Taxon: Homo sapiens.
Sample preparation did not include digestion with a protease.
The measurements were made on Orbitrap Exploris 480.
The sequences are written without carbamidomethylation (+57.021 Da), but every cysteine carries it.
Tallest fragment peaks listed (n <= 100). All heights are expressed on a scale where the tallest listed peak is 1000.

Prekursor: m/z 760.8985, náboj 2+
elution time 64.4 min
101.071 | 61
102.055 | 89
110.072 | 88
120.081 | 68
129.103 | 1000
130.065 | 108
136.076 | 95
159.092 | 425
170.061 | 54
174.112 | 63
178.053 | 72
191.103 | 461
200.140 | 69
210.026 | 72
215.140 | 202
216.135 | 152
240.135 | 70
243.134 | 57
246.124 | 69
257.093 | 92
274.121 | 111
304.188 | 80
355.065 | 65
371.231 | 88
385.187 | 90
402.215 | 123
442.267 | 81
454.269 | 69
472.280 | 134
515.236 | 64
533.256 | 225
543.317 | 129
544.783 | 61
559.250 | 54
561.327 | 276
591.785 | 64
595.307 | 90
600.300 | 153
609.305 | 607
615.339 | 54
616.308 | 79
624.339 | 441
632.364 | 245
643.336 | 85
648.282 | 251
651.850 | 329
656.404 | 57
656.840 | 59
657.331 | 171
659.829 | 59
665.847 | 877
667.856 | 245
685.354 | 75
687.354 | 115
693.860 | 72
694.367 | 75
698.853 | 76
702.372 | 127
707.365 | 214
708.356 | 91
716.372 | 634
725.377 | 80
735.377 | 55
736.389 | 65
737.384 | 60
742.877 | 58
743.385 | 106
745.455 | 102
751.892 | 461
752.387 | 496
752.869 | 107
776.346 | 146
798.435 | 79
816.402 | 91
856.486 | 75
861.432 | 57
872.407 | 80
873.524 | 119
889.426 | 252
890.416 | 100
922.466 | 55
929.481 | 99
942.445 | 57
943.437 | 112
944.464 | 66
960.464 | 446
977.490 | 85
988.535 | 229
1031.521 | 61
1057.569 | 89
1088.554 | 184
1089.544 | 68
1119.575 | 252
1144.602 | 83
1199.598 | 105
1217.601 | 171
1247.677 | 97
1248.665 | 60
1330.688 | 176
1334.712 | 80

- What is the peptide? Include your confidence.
  1. WSKMDQLAKELTA - 0.99

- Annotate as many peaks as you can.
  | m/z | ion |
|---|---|
| 101.071 | Imm-Q |
| 102.055 | Imm-E |
| 159.092 | Imm-W |
| 191.103 | y2 |
| 200.140 | internal AK |
| 215.140 | internal LT |
| 216.135 | internal SK |
| 243.134 | internal EL |
| 246.124 | a2 |
| 274.121 | b2 |
| 304.188 | y3 |
| 371.231 | internal KEL |
| 385.187 | b3-NH3 |
| 402.215 | b3 |
| 442.267 | internal LAKE |
| 472.280 | internal KELT |
| 533.256 | b4 |
| 543.317 | y5-H2O |
| 544.783 | b9(2+) |
| 561.327 | y5 |
| 600.300 | b10-H2O(2+) |
| 609.305 | b10(2+) |
| 615.339 | y6-NH3 |
| 624.339 | y11(2+) |
| 632.364 | y6 |
| 648.282 | b5 |
| 656.840 | b11-H2O(2+) |
| 657.331 | b11-NH3(2+) |
| 665.847 | b11(2+) |
| 667.856 | y12(2+) |
| 707.365 | b12-H2O(2+) |
| 716.372 | b12(2+) |
| 745.455 | y7 |
| 751.892 | p-H2O(2+) |
| 752.387 | p-NH3(2+) |
| 776.346 | b6 |
| 856.486 | y8-NH3 |
| 861.432 | a7 |
| 872.407 | b7-NH3 |
| 889.426 | b7 |
| 943.437 | b8-NH3 |
| 960.464 | b8 |
| 988.535 | y9 |
| 1088.554 | b9 |
| 1119.575 | y10 |
| 1199.598 | b10-H2O |
| 1217.601 | b10 |
| 1247.677 | y11 |
| 1330.688 | b11 |
| 1334.712 | y12 |